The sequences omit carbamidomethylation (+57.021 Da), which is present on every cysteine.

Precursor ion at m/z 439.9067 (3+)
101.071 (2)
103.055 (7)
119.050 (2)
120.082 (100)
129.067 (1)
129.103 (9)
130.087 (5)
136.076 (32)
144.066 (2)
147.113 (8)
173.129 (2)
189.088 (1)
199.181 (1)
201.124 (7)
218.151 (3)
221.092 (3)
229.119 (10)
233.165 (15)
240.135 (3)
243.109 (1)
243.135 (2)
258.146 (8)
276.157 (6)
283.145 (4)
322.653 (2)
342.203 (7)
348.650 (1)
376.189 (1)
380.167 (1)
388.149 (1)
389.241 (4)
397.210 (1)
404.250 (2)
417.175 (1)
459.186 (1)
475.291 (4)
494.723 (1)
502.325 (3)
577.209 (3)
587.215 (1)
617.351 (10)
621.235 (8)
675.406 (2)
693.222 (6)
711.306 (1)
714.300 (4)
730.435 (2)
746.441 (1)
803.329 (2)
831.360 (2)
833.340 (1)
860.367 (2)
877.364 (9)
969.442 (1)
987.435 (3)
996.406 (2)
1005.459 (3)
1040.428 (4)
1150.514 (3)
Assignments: {"129.103": "y1-H2O", "130.087": "y1-NH3", "147.113": "y1", "189.088": "a2", "201.124": "y2-NH3", "218.151": "y2", "388.149": "b4", "404.250": "y4", "459.186": "b5", "475.291": "y5", "675.406": "y7", "746.441": "y8"}
Leading candidate: DTNGAIASLASVAK (good)
Monoisotopic mass: 1316.6936 Da
Precursor error: +3.5 ppm
Share of listed intensity explained: 13%
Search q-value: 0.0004
Source protein: Formate acetyltransferase (pflB, A0AAE6IX37)
Position in protein: 631-644
Observed mass: 1316.698 Da
Stretches of unproven order: D1-G4, S8-L9, S11-V12
Probably mixed in: FIDLLEK (2+, m/z 439.26): y2 276.157, b3 376.189, y3 389.241, y4 502.325, y5 617.351, y6 730.435

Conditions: The digesting enzyme was trypsin. Instrument | Q Exactive.